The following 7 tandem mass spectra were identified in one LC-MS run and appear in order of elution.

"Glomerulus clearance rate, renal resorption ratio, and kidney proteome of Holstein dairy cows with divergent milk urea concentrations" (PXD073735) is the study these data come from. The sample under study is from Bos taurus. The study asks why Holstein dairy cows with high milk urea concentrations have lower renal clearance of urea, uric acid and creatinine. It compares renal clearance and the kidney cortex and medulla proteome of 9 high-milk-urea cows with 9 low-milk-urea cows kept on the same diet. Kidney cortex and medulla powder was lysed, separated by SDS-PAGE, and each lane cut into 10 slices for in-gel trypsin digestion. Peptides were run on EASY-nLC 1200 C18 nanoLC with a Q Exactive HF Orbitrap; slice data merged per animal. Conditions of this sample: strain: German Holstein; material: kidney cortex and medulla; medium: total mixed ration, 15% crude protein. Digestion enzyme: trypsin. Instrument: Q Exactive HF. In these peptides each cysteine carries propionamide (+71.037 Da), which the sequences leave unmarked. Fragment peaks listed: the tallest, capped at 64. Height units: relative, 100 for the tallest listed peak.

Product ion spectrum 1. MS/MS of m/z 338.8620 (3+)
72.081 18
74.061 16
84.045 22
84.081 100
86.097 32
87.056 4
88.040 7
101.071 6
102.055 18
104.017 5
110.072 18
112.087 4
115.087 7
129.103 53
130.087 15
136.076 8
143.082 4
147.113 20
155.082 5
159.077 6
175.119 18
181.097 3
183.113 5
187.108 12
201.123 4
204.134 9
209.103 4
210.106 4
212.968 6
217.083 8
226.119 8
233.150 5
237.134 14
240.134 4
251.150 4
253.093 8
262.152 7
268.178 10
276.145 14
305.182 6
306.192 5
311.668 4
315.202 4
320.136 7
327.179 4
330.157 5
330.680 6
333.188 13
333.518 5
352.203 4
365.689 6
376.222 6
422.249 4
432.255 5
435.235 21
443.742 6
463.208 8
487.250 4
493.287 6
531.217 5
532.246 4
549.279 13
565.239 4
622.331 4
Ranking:
1) KRPGAEATGK (0.99)
Identified fragments:
74.06 → y1^2+
84.05 → E-H2O immonium
84.08 → K-NH3 immonium
102.06 → E immonium
112.09 → R-NH3 immonium
129.10 → y1-H2O
130.09 → y1-NH3
147.11 → y1
187.11 → y2-NH3
204.13 → y2
226.12 → PGA internal
268.18 → b2-NH3
305.18 → y3
311.67 → b6-NH3^2+
333.19 → precursor-NH3^3+
365.69 → y8^2+
376.22 → y4
422.25 → b4-NH3
443.74 → y9^2+
487.25 → y5-H2O
493.29 → b5-NH3
622.33 → b6-NH3

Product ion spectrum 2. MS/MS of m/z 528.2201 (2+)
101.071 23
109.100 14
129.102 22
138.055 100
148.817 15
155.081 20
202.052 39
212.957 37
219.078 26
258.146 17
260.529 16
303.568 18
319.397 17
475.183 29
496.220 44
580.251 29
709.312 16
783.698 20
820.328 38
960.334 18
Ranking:
1) AM(ox)QECMQK (0.90)
Identified fragments:
101.07 → Q immonium
129.10 → y1-H2O
155.08 → b2-CH4SO
219.08 → b2
258.15 → y2-NH3
496.22 → precursor-CH4SO^2+
580.25 → y4
709.31 → y5
820.33 → y6-NH3

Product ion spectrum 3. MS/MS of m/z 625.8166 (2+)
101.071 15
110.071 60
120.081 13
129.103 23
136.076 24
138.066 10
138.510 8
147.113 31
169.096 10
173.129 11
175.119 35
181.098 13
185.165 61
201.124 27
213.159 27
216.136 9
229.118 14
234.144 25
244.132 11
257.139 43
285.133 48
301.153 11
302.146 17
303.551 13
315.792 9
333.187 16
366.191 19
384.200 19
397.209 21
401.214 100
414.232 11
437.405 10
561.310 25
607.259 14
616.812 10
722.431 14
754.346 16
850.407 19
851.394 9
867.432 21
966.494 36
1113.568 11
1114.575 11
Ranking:
1) HFVITHDPER (0.99)
Identified fragments:
110.07 → H immonium
120.08 → F immonium
175.12 → y1
185.17 → VI-CO internal
213.16 → VI internal
257.14 → a2
285.13 → b2
366.19 → b3-H2O
384.20 → b3
401.21 → y3
616.81 → precursor-H2O^2+
754.35 → y6
850.41 → b7
867.43 → y7
966.49 → y8
1113.57 → y9
1114.58 → y9 isotope

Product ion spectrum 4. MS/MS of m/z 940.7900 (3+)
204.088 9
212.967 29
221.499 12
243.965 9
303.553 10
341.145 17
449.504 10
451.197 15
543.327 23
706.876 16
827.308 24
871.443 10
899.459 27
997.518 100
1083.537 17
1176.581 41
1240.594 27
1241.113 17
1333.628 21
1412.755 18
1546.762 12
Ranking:
1) GPGEGAGEGDPVGGRDPGSGSGGASLVPAVTR (0.90)
Identified fragments:
341.15 → b4
451.20 → b6-H2O
543.33 → y5
706.88 → y16^2+
827.31 → b10
899.46 → y20^2+
997.52 → y22^2+
1083.54 → y24^2+
1176.58 → y26^2+
1240.59 → y28^2+
1333.63 → y30^2+
1412.76 → y16

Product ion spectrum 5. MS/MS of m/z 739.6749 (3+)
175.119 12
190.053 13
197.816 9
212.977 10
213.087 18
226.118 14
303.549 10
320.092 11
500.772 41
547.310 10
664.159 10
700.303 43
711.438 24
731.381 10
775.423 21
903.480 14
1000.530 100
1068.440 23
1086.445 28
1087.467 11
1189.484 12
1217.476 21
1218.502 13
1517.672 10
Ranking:
1) (ac)-M(ox)ERPQPDSSMPQDLSEALK (0.90)
Identified fragments:
190.05 → b1
213.09 → PD internal
226.12 → PQ internal
500.77 → y9^2+
547.31 → y5
700.30 → b5
775.42 → y7
903.48 → y8
1000.53 → y9
1068.44 → b9-H2O
1086.45 → b9
1217.48 → b10

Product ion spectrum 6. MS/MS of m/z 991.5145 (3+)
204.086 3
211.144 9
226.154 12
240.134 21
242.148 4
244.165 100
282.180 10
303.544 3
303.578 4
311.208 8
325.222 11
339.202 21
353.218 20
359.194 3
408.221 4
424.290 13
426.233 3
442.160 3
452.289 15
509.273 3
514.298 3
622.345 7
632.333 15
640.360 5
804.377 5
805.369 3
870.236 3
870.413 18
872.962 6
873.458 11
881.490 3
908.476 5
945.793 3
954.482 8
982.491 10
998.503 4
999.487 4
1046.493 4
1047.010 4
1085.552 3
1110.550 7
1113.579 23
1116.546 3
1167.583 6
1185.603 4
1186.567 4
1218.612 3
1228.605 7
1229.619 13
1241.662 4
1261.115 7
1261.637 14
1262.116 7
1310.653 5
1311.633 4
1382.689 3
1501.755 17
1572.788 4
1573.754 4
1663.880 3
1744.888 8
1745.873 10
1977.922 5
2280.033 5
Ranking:
1) LPAAVSTLQEM(ox)APGTTFKPVIGDSSVDPK (0.99)
Identified fragments:
211.14 → b2
226.15 → y2-H2O
240.13 → PAA internal
242.15 → LQ internal
244.17 → y2
282.18 → b3
325.22 → a4
339.20 → PAAV internal
353.22 → b4
359.19 → y3
424.29 → a5
426.23 → PAAVS internal
452.29 → b5
622.35 → b7-H2O
632.33 → y6
640.36 → b7
804.38 → y8
872.96 → y17^2+
873.46 → y17^2+ isotope
908.48 → y18^2+
998.50 → y10-H2O
999.49 → y10-NH3
1110.55 → y21^2+
1113.58 → y11
1228.61 → b12
1241.66 → y12
1261.12 → y24^2+
1310.65 → y25^2+
1382.69 → b14
1744.89 → y17

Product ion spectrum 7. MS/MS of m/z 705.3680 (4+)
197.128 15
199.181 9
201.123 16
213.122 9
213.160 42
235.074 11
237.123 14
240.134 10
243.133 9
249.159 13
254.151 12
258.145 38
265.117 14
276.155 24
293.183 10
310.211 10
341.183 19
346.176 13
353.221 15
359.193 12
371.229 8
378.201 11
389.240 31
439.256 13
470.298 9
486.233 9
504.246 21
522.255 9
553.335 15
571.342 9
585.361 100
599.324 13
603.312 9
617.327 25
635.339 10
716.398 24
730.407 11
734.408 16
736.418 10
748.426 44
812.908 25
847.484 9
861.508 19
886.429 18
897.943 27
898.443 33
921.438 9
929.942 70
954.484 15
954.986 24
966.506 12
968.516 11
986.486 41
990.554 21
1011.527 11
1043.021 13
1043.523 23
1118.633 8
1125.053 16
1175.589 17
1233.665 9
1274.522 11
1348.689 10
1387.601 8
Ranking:
1) VISAVTYIISM(ox)FEDDKELYPVIEK (0.99)
Identified fragments:
197.13 → PV internal
201.12 → IS internal
213.16 → b2
235.07 → SM(ox) internal
237.12 → TY-CO internal
243.13 → EL internal
258.15 → y2-H2O
265.12 → TY internal
276.16 → y2
293.18 → y5^2+
310.21 → PVI internal
353.22 → b4-H2O
359.19 → SAVT internal
371.23 → b4
378.20 → TYI internal
389.24 → y3
439.26 → PVIE internal
470.30 → b5
553.34 → b6-H2O
571.34 → b6
585.36 → y5
716.40 → b7-H2O
730.41 → y6-H2O
734.41 → b7
748.43 → y6
812.91 → y13^2+
847.48 → b8
861.51 → y7
886.43 → y14^2+
897.94 → y15-CH4SO^2+
898.44 → y15-CH4SO^2+ isotope
921.44 → y15-NH3^2+
929.94 → y15^2+
954.48 → y16-CH4SO^2+
954.99 → y16-CH4SO^2+ isotope
986.49 → y16^2+
990.55 → y8
1043.02 → y17^2+
1043.52 → y17^2+ isotope
1118.63 → y9
1233.67 → y10
1348.69 → y11